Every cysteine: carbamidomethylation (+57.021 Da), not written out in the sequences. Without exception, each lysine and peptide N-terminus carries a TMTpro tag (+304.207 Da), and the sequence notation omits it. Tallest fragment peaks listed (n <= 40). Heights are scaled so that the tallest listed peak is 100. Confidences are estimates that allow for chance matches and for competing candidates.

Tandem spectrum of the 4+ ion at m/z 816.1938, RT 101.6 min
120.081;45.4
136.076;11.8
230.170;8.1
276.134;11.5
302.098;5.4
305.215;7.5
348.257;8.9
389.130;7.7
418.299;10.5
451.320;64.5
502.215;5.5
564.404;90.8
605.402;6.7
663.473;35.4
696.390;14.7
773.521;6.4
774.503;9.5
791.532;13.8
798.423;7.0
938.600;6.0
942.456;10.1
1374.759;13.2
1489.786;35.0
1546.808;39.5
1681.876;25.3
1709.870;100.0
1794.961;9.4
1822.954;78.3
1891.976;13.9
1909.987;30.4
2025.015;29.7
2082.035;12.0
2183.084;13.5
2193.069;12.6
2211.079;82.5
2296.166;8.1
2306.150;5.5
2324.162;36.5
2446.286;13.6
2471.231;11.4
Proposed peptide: IYDMDKDGYISN[+0.9840]GELFQVLK (0.95)
Precursor error: +0.0 ppm
Bond coverage: 17 of 19
Residues the ladder does not order: Y2-D3, M4-D5
Ions assigned: imm F at 120.08; imm Y at 136.08; internal FQ at 276.13; internal N[+0.9840]GE at 302.10; tag ion at 305.22; internal SN[+0.9840]GE at 389.13; b1 at 418.30; y1 at 451.32; y2 at 564.40; y3 at 663.47; b3 at 696.39; y4-H2O at 773.52; y4-NH3 at 774.50; y4 at 791.53; y5 at 938.60; b5 at 942.46; b6 at 1374.76; b7 at 1489.79; b8 at 1546.81; a9 at 1681.88; b9 at 1709.87; a10 at 1794.96; b10 at 1822.95; b11-H2O at 1891.98; b11 at 1909.99; b12 at 2025.02; b13 at 2082.04; a14 at 2183.08; b14-H2O at 2193.07; b14 at 2211.08; a15 at 2296.17; b15-H2O at 2306.15; b15 at 2324.16; b16 at 2471.23

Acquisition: Sample species: Rattus norvegicus. Proteins were subjected to digestion with trypsin. Analysis was carried out on Q Exactive HF.